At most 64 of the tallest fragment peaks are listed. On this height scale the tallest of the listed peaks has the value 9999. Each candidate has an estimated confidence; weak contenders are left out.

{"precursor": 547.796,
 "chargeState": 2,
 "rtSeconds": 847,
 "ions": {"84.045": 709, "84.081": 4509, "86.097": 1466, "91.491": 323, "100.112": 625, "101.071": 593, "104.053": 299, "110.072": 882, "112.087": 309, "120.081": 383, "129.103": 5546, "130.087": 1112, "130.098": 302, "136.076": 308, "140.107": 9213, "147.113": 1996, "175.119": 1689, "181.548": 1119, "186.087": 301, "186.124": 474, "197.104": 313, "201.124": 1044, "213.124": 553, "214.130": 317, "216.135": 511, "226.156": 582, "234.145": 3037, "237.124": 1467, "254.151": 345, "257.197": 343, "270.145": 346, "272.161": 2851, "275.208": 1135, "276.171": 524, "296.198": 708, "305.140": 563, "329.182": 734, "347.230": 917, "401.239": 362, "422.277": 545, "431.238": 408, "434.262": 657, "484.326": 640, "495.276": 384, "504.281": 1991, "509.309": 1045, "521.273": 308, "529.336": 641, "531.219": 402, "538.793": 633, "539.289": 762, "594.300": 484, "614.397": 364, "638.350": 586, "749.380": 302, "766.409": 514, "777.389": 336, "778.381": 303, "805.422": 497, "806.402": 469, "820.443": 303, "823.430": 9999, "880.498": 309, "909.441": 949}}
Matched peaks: 823.430 [y7] | 129.103 [y1-H2O] | 84.081 [imm. K-NH3] | 272.161 [b2] | 147.113 [y1] | 504.281 [y8^2] | 275.208 [y2] | 130.087 [y1-NH3] | 509.309 [y4] | 539.289 [parent-NH3^2] | 329.182 [b3] | 84.045 [imm. E-H2O] | 538.793 [parent-H2O^2] | 101.071 [imm. Q] | 638.350 [y5] | 422.277 [y3] | 766.409 [y6] | 805.422 [y7-H2O] | 806.402 [y7-NH3] | 495.276 [y8-H2O^2] | 120.081 [imm. F] | 254.151 [b2-H2O] | 257.197 [y2-H2O] | 749.380 [y6-NH3]
Plausible peptides:
1. SK(+56.03)GQESFKK 0.90
Chemical formula: C48H79N13O16 | Monoisotopic mass: 1093.5768 Da | Explained intensity: 52% | Backbone bonds with an ion: 8 of 8 | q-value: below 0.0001 | Protein match: Nucleophosmin (NPM1, P06748) | Position in protein: 222-230 | Taxon: Homo sapiens | Stretches of unproven order: none

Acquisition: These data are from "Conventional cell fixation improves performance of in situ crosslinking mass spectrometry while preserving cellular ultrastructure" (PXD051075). Organisms in this study: Escherichia coli and Homo sapiens. Conditions of this sample: strain: A549; material: cells; treatment: no fixation; dose: 1 mM labeling reagent; time: 30 min labeling; medium: Ham's F-12K with 10% FBS. The digesting enzyme was trypsin. Instrument and fragmentation method: Orbitrap Eclipse, HCD.